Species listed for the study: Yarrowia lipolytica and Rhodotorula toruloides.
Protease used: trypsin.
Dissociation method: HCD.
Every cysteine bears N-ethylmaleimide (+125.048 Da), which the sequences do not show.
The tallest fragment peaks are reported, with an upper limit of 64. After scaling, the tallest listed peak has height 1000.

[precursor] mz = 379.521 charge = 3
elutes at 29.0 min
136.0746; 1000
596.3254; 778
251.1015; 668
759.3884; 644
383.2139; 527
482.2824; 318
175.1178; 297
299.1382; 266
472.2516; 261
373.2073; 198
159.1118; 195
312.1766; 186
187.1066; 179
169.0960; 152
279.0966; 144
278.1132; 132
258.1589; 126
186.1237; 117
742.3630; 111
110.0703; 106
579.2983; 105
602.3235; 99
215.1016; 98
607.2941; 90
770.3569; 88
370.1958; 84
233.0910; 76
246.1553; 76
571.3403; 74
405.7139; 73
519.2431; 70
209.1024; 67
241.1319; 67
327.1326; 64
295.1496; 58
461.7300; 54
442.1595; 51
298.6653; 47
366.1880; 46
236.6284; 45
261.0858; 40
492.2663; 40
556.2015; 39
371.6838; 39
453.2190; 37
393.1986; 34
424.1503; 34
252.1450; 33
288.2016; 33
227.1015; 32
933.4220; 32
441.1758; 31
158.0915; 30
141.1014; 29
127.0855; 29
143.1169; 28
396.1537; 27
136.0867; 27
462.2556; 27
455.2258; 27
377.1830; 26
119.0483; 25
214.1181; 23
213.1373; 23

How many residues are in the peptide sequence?
A total of 9 residues.

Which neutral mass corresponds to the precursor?
A neutral mass of 1135.541 Da follows from (m/z − 1.00728) × 3.

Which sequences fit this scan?
VDYYNVAHR
Estimated confidence: 99%

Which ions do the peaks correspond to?
y1 at 175.1178 | y2 at 312.1766 | y3 at 383.2139 | y4 at 482.2824 | y5 at 596.3254 | y5++ at 298.6653 | y6 at 759.3884 | y7++ at 461.7300 | y8++ at 519.2431 | b2 at 215.1016 | y1-NH3 at 158.0915 | y2-NH3 at 295.1496 | y3-NH3 at 366.1880 | y5-NH3 at 579.2983 | y6-NH3 at 742.3630 | y6-NH3++ at 371.6838 | y7-NH3++ at 453.2190 | a2 at 187.1066 | internal-NV-CO at 186.1237 | internal-AH at 209.1024 | internal-NV at 214.1181 | internal-DY-CO at 251.1015 | internal-YN at 278.1132 | internal-DY at 279.0966 | internal-YY-CO at 299.1382 | internal-YY at 327.1326 | internal-YNV at 377.1830 | internal-YYN at 441.1758 | internal-DYY at 442.1595 | internal-DYYN at 556.2015 | imm. H at 110.0703 | imm. Y at 136.0746

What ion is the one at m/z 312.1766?
The identity of the m/z 312.1766 peak is y2: the last 2 residues (HR), charge 1+.

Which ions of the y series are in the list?
y1, y2, y3, y4, y5, y6, y7 and y8.

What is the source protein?
RHTO0S27e00276g1_1 (RHTO0S_27e00276g, A0A061BHJ7, Rhodotorula toruloides), residues 496 to 504 (other genes whose proteins hold it: 2).